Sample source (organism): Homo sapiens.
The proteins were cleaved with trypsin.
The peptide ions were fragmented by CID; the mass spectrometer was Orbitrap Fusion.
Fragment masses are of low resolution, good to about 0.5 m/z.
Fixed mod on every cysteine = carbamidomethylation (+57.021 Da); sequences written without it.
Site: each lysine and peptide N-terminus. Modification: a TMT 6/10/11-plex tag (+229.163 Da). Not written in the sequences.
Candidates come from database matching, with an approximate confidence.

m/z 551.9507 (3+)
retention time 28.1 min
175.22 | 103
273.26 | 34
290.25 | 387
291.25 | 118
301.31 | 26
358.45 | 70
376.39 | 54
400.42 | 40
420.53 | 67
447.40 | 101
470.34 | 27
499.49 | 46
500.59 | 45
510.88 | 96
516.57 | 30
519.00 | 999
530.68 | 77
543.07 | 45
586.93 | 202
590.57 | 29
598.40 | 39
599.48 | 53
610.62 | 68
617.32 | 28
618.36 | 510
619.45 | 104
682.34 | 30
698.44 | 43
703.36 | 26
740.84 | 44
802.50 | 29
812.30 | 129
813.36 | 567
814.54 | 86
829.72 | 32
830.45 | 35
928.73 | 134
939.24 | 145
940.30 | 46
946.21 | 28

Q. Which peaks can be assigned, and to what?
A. 175.22 is y1; 470.34 is y8^2+; 519.00 is y9^2+; 618.36 is b4; 619.45 is b4 13C; 682.34 is y6; 812.30 is b6; 939.24 is y8; 940.30 is y8 13C

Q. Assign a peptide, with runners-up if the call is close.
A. GAPYPPCDGVHVR, secure, 99%

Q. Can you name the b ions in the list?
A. b4 and b6.

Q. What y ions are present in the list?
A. y1, y6, y8 and y9.

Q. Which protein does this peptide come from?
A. Beta-1,3-galactosyl-O-glycosyl-glycoprotein beta-1,6-N-acetylglucosaminyltransferase (GCNT1, Q02742), residues 366 to 378.